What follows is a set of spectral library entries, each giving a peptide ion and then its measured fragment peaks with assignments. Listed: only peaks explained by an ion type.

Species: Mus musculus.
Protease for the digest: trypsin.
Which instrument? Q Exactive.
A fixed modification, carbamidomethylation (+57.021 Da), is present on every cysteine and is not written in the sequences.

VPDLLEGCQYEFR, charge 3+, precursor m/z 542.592
133.043 = 15 <imm. C(cam)>
136.076 = 32 <imm. Y>
158.092 = 14 <y1-NH3>
175.119 = 39 <y1>
213.087 = 41 <PD internal>
305.161 = 18 <y2-NH3>
312.155 = 20 <b3>
322.187 = 74 <y2>
326.171 = 61 <PDL internal>
362.675 = 5 <y5-H2O++>
397.244 = 16 <a4>
425.239 = 28 <b4>
433.219 = 4 <y3-H2O>
439.255 = 23 <PDLL internal>
443.182 = 5 <y6-NH3++>
451.230 = 46 <y3>
510.328 = 25 <a5>
538.322 = 24 <b5>
568.296 = 8 <PDLLE internal>
614.292 = 100 <y4>
667.365 = 17 <b6>
724.337 = 9 <y5-H2O>
724.392 = 7 <b7>
725.325 = 57 <y5-NH3>
742.354 = 41 <y5>
Confidence: very high

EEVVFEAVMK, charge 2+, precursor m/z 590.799
130.086 = 8 <y1-NH3>
147.113 = 14 <y1>
231.097 = 30 <a2>
241.081 = 31 <b2-H2O>
249.123 = 7 <FE-CO internal>
259.092 = 56 <b2>
277.118 = 24 <FE internal>
278.152 = 31 <y2>
300.155 = 6 <EAV internal>
340.149 = 25 <b3-H2O>
348.155 = 50 <FEA internal>
358.159 = 7 <b3>
376.186 = 8 <VFE internal>
377.221 = 14 <y3>
439.218 = 15 <b4-H2O>
447.223 = 38 <VFEA internal>
448.258 = 32 <y4>
559.290 = 5 <y5-H2O>
577.300 = 27 <y5>
724.369 = 100 <y6>
823.438 = 43 <y7>
922.505 = 22 <y8>
Confidence: very high

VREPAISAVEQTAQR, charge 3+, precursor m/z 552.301
175.119 = 43 <y1>
303.178 = 8 <y2>
374.215 = 13 <y3>
377.217 = 9 <b7++>
385.219 = 14 <b3>
475.263 = 43 <y4>
603.319 = 69 <y5>
632.338 = 15 <b12-H2O++>
638.397 = 30 <a6>
666.395 = 16 <b6>
714.353 = 12 <y6-H2O>
732.361 = 100 <y6>
735.417 = 35 <b7-H2O>
753.424 = 17 <b7>
796.468 = 40 <a8>
824.466 = 67 <b8>
831.436 = 30 <y7>
902.471 = 14 <y8>
923.531 = 14 <b9>
989.500 = 14 <y9>
Confidence: very high

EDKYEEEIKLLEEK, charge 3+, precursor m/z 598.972
130.086 = 32 <y1-NH3>
136.076 = 20 <imm. Y>
147.113 = 29 <y1>
241.082 = 18 <EE-H2O internal>
258.145 = 76 <y2-H2O>
259.093 = 23 <EE internal>
265.118 = 17 <YE-CO internal>
276.155 = 55 <y2>
293.113 = 21 <YE internal>
380.233 = 16 <y6++>
387.188 = 33 <y3-H2O>
405.198 = 20 <y3>
484.312 = 13 <EIKL internal>
518.225 = 33 <b4-H2O>
518.282 = 43 <y4>
551.198 = 15 <YEEE internal>
592.968 = 76 <precursor-H2O+++>
613.356 = 20 <y5-H2O>
631.367 = 100 <y5>
647.267 = 25 <b5-H2O>
711.872 = 29 <y11++>
759.461 = 58 <y6>
776.310 = 20 <b6-H2O>
872.547 = 19 <y7>
905.348 = 24 <b7-H2O>
1001.586 = 16 <y8>
1018.436 = 19 <b8-H2O>
1019.438 = 25 <b8-H2O isotope>
1130.631 = 14 <y9>
Confidence: very high

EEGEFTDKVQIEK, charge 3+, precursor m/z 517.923
130.087 = 40 <y1-NH3>
147.113 = 50 <y1>
159.077 = 22 <EG-CO internal>
187.072 = 98 <EG internal>
221.128 = 29 <FT-CO internal>
231.098 = 33 <a2>
241.082 = 75 <b2-H2O>
249.123 = 28 <FT internal>
258.145 = 49 <y2-H2O>
276.156 = 33 <y2>
372.735 = 23 <y6++>
389.240 = 28 <y3>
430.249 = 20 <y7++>
480.772 = 79 <y8++>
500.274 = 25 <y4-NH3>
545.300 = 23 <y9-H2O++>
554.306 = 100 <y9++>
609.822 = 20 <y10-H2O++>
616.366 = 56 <y5>
647.338 = 53 <y11++>
744.459 = 48 <y6>
859.490 = 63 <y7>
960.540 = 51 <y8>
Confidence: very high